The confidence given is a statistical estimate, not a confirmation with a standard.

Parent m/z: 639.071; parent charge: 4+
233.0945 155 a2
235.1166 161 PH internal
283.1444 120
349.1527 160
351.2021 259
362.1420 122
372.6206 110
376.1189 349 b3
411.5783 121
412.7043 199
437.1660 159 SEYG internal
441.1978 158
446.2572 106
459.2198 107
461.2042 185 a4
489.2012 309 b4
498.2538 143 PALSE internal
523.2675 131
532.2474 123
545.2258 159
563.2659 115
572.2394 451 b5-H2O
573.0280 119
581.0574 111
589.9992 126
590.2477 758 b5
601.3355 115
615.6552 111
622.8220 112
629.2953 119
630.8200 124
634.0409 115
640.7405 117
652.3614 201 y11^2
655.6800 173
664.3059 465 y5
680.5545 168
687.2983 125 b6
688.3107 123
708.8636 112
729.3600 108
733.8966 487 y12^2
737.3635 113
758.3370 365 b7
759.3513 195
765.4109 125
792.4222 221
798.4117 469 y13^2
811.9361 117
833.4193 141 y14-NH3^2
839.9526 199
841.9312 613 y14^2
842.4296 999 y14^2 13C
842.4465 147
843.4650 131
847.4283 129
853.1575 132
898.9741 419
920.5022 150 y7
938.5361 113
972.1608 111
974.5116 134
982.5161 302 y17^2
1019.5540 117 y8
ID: MEDLTPALSEYGINVKKPHYFT - firm
Mods: none; Molecular formula: C117H177N27O35S; Monoisotopic mass: 2552.2621 Da; Explained intensity: 54%; Cleavages seen: 12 of 21; Protein: Transcription initiation factor TFIID subunit 10 (Taf10, Q8K0H5); Position in protein: 197-218

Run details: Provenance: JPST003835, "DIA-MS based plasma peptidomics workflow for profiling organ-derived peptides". The biological source of the sample is Mus musculus. Sample details: material: cerebellum; extract: endogenous peptide extract. Was there a digestion step? No, the peptides were measured without protease treatment. Instrument used: timsTOF HT.